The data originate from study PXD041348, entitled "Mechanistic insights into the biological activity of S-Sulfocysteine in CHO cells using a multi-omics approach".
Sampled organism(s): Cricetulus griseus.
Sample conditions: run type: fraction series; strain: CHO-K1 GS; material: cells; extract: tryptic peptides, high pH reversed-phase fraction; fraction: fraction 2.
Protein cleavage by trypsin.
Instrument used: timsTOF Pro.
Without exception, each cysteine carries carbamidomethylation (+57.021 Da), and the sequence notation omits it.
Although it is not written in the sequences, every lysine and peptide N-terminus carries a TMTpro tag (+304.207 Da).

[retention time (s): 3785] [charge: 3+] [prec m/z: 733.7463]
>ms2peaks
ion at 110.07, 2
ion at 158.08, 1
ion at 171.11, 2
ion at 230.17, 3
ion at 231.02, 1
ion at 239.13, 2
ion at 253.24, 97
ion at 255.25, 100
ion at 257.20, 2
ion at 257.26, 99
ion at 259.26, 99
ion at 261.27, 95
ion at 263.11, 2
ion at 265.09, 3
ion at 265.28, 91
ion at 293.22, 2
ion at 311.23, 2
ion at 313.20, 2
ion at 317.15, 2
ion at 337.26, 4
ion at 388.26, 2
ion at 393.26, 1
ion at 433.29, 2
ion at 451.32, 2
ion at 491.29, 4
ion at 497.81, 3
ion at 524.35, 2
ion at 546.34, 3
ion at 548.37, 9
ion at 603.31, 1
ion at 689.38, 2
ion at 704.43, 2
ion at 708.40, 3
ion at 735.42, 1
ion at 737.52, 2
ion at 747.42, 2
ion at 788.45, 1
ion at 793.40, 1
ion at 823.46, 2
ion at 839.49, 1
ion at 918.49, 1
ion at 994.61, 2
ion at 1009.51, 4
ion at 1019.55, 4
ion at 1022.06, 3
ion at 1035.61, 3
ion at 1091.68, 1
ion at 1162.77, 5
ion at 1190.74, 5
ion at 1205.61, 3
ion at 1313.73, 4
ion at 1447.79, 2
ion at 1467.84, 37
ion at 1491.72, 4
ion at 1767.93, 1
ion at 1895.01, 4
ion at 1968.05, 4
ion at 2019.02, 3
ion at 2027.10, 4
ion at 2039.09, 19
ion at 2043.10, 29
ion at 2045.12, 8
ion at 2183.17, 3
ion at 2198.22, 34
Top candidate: KQEPVGEDCPK 90%
Calculated monoisotopic mass: 2198.2187 Da
Error: -0.7 ppm
Bond coverage: 8 of 10
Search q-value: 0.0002
Protein match: Mixed lineage kinase domain-like (Mlkl, G3I373)
Protein positions: 417-427
Order taken from the database: G6-D8
Fragment ions:
- 451.32: y1
- 548.37: y2
- 708.40: y3
- 1009.51: y6
- 1205.61: y8
- 603.31: y8^2
- 737.52: b1
- 433.29: b2^2
- 994.61: b3
- 497.81: b3^2
- 1091.68: b4
- 546.34: b4^2
- 1190.74: b5